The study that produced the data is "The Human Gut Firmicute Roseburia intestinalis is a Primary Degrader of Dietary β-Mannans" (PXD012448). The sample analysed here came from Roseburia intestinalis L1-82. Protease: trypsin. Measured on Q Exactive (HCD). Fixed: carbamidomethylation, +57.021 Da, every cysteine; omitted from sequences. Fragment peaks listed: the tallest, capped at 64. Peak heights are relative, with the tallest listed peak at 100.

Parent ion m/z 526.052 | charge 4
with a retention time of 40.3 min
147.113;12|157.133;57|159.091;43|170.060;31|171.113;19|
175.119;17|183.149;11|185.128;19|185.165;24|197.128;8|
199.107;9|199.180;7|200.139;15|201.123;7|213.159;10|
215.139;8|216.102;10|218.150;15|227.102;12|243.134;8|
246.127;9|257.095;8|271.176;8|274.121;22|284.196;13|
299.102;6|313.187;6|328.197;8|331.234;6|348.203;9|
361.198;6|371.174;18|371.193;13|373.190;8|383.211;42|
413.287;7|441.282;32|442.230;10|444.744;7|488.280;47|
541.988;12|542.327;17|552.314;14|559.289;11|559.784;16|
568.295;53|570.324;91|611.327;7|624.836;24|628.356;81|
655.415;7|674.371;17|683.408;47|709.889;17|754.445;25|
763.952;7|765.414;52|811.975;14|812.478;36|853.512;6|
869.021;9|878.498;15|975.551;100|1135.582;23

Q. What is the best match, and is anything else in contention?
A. KAAGLEIAVICPLHGPIWR
Certainty: 99%

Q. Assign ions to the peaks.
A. 157.133 = int. IA-28 | 159.091 = imm W | 171.113 = int. GL | 175.119 = y(1) | 185.128 = int. IA | 185.165 = int. VI-28 | 200.139 = b(2) | 213.159 = int. VI | 215.139 = int. LE-28 | 243.134 = int. LE | 246.127 = int. IC-28 | 271.176 = b(3) | 274.121 = int. IC | 284.196 = int. IAV | 313.187 = int. AAGL | 328.197 = b(4) | 348.203 = int. PLH | 361.198 = y(2) | 371.174 = int. ICP | 371.193 = int. AGLE | 373.190 = int. VIC | 383.211 = y(6)^2+ | 413.287 = a(5) | 441.282 = b(5) | 488.280 = y(8)^2+ | 542.327 = a(6) | 552.314 = b(6)-18 | 559.784 = y(9)-17^2+ | 568.295 = y(9)^2+ | 570.324 = b(6) | 611.327 = y(5)-17 | 624.836 = y(10)^2+ | 628.356 = y(5) | 655.415 = a(7) | 674.371 = y(11)^2+ | 683.408 = b(7) | 709.889 = y(12)^2+ | 754.445 = b(8) | 765.414 = y(6) | 853.512 = b(9) | 878.498 = y(7) | 975.551 = y(8) | 1135.582 = y(9)